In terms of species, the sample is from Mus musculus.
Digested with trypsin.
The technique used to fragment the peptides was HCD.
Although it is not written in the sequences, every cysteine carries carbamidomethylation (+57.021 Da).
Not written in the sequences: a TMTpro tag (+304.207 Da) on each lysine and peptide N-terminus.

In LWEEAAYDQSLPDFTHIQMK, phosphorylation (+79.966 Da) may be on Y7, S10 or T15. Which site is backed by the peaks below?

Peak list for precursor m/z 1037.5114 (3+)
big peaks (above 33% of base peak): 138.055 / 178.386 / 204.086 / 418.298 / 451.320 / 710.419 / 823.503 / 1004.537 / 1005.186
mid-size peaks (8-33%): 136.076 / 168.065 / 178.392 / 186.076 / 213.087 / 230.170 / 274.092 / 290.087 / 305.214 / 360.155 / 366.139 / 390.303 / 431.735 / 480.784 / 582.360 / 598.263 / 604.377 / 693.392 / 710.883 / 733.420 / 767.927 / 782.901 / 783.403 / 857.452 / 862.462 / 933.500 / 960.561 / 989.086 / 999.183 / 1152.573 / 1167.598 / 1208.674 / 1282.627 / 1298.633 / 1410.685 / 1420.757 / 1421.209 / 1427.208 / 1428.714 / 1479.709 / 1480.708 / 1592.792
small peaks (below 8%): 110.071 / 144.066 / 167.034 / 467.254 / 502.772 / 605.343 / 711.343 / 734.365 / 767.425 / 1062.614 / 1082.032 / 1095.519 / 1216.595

The assignment to S10 agrees with b7 at 1167.598, b8 at 1282.627 and b9 at 1410.685, while the assignment to Y7 does not. For y9^2 at 710.883, y7 at 1208.674 and y9 at 1420.757, S10 gives a match and placement on T15 gives none. S10 is the modified position, so the peptide reads LWEEAAYDQS(ph)LPDFTHIQMK.

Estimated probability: 0.99
Assigned peaks:
710.419  y3
418.298  b1
451.320  y1
823.503  y4
1004.537  b6
933.500  b5
1420.757  y9
710.883  y9^2
862.462  b4
582.360  y2
1282.627  b8
733.420  b3
960.561  y5
1592.792  b11-H3PO4
305.214  cleaved tag
1167.598  b7
1479.709  b10-H3PO4
1480.708  b10-H3PO4+i
598.263  PDFTH internal
693.392  y3-NH3
480.784  y5^2
1410.685  b9
213.087  PD internal
604.377  b2
390.303  a1
136.076  Y immonium
767.927  y10^2+i
360.155  PDF internal
1208.674  y7
767.425  y10^2
711.343  PDFTHI internal
110.071  H immonium
1095.519  b16-H3PO4^2